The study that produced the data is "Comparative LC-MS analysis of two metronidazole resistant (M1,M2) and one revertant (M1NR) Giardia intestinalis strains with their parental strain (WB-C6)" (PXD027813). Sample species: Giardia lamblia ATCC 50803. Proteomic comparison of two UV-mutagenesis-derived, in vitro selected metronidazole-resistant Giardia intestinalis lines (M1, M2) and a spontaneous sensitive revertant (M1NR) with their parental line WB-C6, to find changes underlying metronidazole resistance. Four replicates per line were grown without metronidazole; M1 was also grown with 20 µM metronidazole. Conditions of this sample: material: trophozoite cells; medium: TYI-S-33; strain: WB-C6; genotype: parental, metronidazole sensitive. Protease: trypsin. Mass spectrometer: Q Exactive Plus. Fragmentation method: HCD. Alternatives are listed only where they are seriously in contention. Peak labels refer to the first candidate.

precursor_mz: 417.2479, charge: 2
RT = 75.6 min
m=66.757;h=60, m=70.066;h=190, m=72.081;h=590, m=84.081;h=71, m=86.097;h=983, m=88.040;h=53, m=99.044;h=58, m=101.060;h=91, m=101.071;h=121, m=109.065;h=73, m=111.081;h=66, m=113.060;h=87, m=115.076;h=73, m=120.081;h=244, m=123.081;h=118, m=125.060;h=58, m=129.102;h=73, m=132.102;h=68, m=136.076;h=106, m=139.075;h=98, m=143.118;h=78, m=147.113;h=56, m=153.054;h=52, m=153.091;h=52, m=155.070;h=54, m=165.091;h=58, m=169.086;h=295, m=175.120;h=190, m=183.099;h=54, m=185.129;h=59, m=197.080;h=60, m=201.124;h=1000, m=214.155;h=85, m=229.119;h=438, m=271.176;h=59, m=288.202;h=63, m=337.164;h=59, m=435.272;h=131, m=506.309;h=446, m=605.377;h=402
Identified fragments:
y1 +R: 175.12
y2 +I: 288.20
y3 +F: 435.27
y4 +A: 506.31
y5 +V: 605.38
b2 +DL: 229.12
y2-NH3: 271.18
a1: 88.04
a2: 201.12
V immonium: 72.08
L/I immonium: 86.10
F immonium: 120.08
Call: DLVAFIR
Confidence: 99%
Molecular formula: C39H64N10O10 | Theoretical neutral mass: 832.4807 Da | Precursor error: +0.7 ppm | Share of listed intensity explained: 66% | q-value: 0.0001 | Organism: Giardia intestinalis | Observed mass: 832.481 Da